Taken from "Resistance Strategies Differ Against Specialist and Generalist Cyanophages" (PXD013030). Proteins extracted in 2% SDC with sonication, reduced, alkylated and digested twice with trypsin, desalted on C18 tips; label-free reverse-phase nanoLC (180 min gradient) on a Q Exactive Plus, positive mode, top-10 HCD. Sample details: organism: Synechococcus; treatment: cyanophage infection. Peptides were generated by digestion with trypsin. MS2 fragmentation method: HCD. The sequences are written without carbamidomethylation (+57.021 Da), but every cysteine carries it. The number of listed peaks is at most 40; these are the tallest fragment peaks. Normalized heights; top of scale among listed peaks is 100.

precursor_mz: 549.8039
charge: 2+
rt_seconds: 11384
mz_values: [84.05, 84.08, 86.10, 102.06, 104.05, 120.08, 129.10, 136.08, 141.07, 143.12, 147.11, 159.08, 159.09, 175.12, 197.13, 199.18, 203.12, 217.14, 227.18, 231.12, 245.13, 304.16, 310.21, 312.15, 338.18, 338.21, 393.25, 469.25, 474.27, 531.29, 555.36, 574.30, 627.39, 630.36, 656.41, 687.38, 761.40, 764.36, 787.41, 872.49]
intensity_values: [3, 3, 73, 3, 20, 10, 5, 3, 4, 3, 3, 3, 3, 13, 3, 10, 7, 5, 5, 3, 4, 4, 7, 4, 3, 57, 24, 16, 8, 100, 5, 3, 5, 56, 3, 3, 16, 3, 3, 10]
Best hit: (-17.03)-QLLMVGGIER (confidence 99%)
PTMs: cyclisation to pyroglutamate on the N-terminus | Formula: C48H83N13O14S | Monoisotopic mass: 1097.5903 Da | Mass error: +2.7 ppm | Backbone bonds with an ion: 6 of 9 | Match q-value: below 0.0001
Assignments:
* 84.05 = a1+
* 86.10 = imm(L/I)
* 102.06 = imm(E)
* 104.05 = imm(M)
* 175.12 = y1+
* 197.13 = a2+
* 199.18 = internal LL-CO
* 203.12 = internal MV-CO
* 217.14 = internal LM-CO
* 227.18 = internal LL
* 231.12 = internal MV
* 245.13 = internal LM
* 304.16 = y2+
* 310.21 = a3+
* 338.21 = b3+
* 469.25 = b4+
* 474.27 = y4+
* 531.29 = y5+
* 630.36 = y6+
* 761.40 = y7+